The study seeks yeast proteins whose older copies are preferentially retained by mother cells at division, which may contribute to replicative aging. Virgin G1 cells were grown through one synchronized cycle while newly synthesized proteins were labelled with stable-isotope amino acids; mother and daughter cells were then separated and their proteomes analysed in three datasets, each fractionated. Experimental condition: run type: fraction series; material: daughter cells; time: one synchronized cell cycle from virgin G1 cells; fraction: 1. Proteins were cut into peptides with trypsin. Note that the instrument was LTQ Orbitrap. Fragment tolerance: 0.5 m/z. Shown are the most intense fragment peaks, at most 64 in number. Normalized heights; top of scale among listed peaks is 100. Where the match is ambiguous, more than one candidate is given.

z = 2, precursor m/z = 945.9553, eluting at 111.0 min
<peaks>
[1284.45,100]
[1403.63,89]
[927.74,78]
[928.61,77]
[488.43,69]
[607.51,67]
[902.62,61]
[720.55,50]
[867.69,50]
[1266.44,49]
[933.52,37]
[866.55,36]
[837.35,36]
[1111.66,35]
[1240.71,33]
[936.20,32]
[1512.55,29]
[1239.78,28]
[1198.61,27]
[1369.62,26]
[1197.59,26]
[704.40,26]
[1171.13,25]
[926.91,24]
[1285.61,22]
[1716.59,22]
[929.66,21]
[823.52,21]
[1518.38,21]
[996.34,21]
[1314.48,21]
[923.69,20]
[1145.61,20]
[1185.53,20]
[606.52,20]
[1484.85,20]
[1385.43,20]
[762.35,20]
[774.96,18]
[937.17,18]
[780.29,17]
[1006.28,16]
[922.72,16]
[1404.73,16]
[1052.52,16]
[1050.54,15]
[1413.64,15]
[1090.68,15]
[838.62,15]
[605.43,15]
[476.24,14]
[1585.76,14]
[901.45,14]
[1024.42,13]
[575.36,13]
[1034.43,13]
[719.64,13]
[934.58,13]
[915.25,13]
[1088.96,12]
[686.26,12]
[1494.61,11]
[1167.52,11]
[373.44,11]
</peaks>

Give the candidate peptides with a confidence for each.
- ASFTDEEDEFILDVVR(+6.02) | 0.99

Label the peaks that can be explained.
mz,ion
1284.45,b11
607.51,y5
720.55,y6
867.69,y7
1111.66,y9
1240.71,y10
1512.55,b13
1369.62,y11
1285.61,b11+i
1484.85,y12
762.35,b7-H2O
780.29,b7
1006.28,b9-H2O
1585.76,y13
1024.42,b9
1494.61,b13-H2O

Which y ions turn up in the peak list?
y5, y6, y7, y9, y10, y11, y12 and y13.